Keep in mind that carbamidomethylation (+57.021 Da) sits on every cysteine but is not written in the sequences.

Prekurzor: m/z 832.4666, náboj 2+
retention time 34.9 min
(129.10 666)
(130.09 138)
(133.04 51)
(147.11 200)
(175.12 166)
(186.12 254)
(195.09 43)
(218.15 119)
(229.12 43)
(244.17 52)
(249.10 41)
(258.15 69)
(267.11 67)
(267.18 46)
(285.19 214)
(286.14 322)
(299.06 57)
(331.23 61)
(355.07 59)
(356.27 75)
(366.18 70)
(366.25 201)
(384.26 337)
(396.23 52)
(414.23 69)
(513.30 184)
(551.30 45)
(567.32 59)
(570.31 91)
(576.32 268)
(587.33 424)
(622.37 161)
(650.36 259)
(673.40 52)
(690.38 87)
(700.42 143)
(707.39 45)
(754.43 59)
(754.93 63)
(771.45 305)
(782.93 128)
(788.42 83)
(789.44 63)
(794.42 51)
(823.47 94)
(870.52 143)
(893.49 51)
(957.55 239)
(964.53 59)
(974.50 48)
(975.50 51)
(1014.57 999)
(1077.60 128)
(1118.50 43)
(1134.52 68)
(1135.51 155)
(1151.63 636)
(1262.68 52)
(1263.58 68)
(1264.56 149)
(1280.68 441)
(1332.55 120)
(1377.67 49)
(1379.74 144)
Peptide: VGKVEHGSVALPAIMR (0.99)
Error: -3.2 ppm | Bonds covered: 12 of 15 | From protein: Talin-1 (TLN1, Q9Y490) | Protein positions: 439-454 | Protein's organism: Homo sapiens | Precursor neutral mass: 1662.919 Da
Ion assignments: 129.10 a2; 175.12 y1; 186.12 int(GK); 195.09 int(HG); 229.12 int(VE); 249.10 int(EH-H2O); 258.15 int(SVA); 267.11 int(EH); 267.18 b3-H2O; 285.19 b3; 356.27 a4; 366.18 int(VEH); 366.25 b4-H2O; 384.26 b4; 414.23 int(GKVE); 513.30 b5; 567.32 y11-H2O(2+); 570.31 y5-NH3; 576.32 y11(2+); 587.33 y5; 622.37 a6; 650.36 b6; 690.38 y13(2+); 700.42 y6; 707.39 b7; 754.43 y14(2+); 754.93 y14(2+) 13C; 771.45 y7; 782.93 y15(2+); 794.42 b8; 823.47 parent-H2O(2+); 870.52 y8; 893.49 b9; 957.55 y9; 1014.57 y10; 1077.60 b11; 1151.63 y11; 1280.68 y12; 1379.74 y13

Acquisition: The material is from Homo sapiens. Peptides were produced with trypsin as the protease. Fragmentation was carried out by HCD.